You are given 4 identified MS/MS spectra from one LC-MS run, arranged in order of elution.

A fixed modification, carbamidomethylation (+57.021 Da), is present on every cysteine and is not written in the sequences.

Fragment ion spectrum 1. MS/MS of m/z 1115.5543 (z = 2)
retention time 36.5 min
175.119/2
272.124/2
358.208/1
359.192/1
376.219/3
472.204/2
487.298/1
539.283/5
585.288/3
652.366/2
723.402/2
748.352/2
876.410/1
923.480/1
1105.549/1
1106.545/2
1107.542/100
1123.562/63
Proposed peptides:
1) (+43.01)-YEEIARSSKAEAEALYQTK (very likely, 90%)
From protein: Keratin, type II cytoskeletal 78 (KRT78, Q8N1N4)
Fragment assignments: 272.124 internal-AEA, 358.208 y3-H2O, 359.192 y3-NH3, 376.219 y3, 539.283 y4, 652.366 y5, 723.402 y6, 923.480 y8, 1105.549 y10-H2O, 1106.545 p-H2O^2+, 1107.542 b9, 1123.562 y10

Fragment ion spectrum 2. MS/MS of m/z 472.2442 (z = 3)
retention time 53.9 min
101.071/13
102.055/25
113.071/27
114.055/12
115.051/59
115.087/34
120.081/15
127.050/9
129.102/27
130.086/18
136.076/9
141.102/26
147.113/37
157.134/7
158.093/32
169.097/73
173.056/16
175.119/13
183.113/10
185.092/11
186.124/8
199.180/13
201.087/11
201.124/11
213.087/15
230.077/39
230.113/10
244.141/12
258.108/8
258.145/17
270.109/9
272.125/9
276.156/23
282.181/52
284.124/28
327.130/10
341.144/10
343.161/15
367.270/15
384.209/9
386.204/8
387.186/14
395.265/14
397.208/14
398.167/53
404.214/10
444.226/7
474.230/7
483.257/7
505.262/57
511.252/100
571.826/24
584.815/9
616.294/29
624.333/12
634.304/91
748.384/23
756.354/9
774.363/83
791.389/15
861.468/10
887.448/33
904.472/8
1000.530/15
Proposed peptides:
1) GGDPALIR(+0.98)ETQEK (near certain, 99%)
From protein: Serine--tRNA ligase, cytoplasmic (SARS1, P49591)
Fragment assignments: 101.071 imm. Q, 102.055 imm. E, 115.051 b2, 129.102 y1-H2O, 130.086 y1-NH3, 141.102 internal-PA-CO, 147.113 y1, 169.097 internal-PA, 173.056 internal-GD, 185.092 internal-DP-CO, 213.087 internal-DP, 230.077 b3, 230.113 internal-TQ, 258.108 internal-QE, 258.145 y2-H2O, 270.109 internal-GDP, 276.156 y2, 282.181 internal-PAL, 284.124 internal-DPA, 327.130 b4, 341.144 internal-GDPA, 386.204 y3-H2O, 387.186 y3-NH3, 395.265 internal-PALI, 397.208 internal-DPAL, 398.167 b5, 404.214 y3, 444.226 y7-NH3^2+, 483.257 a6, 505.262 y4, 511.252 b6, 584.815 y10-NH3^2+, 616.294 y5-H2O, 624.333 b7, 634.304 y5, 774.363 y6-NH3, 791.389 y6, 887.448 y7-NH3, 904.472 y7, 1000.530 y8-NH3

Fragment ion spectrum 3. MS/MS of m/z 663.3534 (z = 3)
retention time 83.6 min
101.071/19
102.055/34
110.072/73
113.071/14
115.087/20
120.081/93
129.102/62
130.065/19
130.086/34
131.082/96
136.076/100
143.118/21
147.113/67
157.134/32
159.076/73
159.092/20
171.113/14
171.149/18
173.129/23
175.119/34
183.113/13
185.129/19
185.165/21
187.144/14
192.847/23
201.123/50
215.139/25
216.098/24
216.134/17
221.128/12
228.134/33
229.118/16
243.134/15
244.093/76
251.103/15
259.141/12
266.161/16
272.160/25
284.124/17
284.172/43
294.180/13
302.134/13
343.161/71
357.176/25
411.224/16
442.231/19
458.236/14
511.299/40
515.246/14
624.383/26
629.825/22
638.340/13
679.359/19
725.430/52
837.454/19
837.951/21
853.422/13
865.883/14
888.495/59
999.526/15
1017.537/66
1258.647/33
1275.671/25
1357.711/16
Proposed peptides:
1) SAINEVVTR(+0.98)EYTINIHK (near certain, 99%)
From protein: Large ribosomal subunit protein eL31 (RPL31, P62899)
Fragment assignments: 102.055 imm. E, 110.072 imm. H, 129.102 y1-H2O, 130.086 y1-NH3, 131.082 a2, 136.076 imm. Y, 147.113 y1, 157.134 internal-AI-CO, 159.076 b2, 173.129 internal-VT-CO, 183.113 internal-VT-H2O, 185.129 internal-AI, 187.144 internal-TI-CO, 201.123 internal-VT, 215.139 internal-TI, 216.098 internal-NE-CO, 228.134 internal-IN, 229.118 internal-EV, 244.093 internal-NE, 259.141 internal-TR(+0.98), 266.161 y2-H2O, 272.160 b3, 284.172 y2, 343.161 internal-NEV, 357.176 internal-INE, 442.231 internal-NEVV, 511.299 y4, 515.246 b5, 624.383 y5, 629.825 y10-NH3^2+, 638.340 y10^2+, 679.359 y11-NH3^2+, 725.430 y6, 888.495 y7, 999.526 y8-H2O, 1017.537 y8, 1258.647 y10-NH3, 1275.671 y10, 1357.711 y11-NH3

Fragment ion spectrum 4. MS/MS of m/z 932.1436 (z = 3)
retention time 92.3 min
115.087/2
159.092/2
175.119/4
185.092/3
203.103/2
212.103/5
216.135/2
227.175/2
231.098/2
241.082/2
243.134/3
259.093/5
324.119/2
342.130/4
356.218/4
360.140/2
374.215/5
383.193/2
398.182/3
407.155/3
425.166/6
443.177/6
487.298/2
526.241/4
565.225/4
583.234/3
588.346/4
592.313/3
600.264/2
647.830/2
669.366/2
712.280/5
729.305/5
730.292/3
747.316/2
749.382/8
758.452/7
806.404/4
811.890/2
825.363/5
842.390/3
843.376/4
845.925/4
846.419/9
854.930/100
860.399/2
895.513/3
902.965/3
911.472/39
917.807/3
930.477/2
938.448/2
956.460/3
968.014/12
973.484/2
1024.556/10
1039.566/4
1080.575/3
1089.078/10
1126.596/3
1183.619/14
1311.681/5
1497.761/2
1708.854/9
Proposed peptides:
1) EETTR(+0.98)ELLLPNWQGSGSHGLTIAQR (near certain, 99%)
From protein: Neuroblast differentiation-associated protein AHNAK (AHNAK, Q09666)
Fragment assignments: 159.092 imm. W, 175.119 y1, 185.092 internal-TT-H2O, 203.103 internal-TT, 212.103 internal-PN, 227.175 internal-LL, 231.098 a2, 241.082 b2-H2O, 243.134 internal-EL, 259.093 b2, 342.130 b3-H2O, 356.218 internal-ELL, 360.140 b3, 374.215 y3, 398.182 internal-PNW, 443.177 b4-H2O, 487.298 y4, 526.241 internal-PNWQ, 588.346 y5, 592.313 b10^2+, 600.264 b5-H2O, 647.830 y13-NH3^2+, 729.305 b6-H2O, 730.292 b6-NH3, 747.316 b6, 749.382 y14^2+, 758.452 y7, 806.404 b13^2+, 842.390 b7-H2O, 843.376 b7-NH3, 845.925 y16-H2O^2+, 846.419 y16-NH3^2+, 854.930 y16^2+, 860.399 b7, 895.513 y8, 902.965 y17-NH3^2+, 911.472 y17^2+, 956.460 b8-NH3, 968.014 y18^2+, 973.484 b8, 1024.556 y19^2+, 1039.566 y10, 1089.078 y20^2+, 1126.596 y11, 1183.619 b10, 1311.681 y13, 1497.761 y14, 1708.854 y16

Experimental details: The sample derives from Homo sapiens. Conditions of this sample: material: saliva; clinical group: healthy; fraction: 7. Proteins were subjected to digestion with trypsin. Note that fragmentation was by HCD.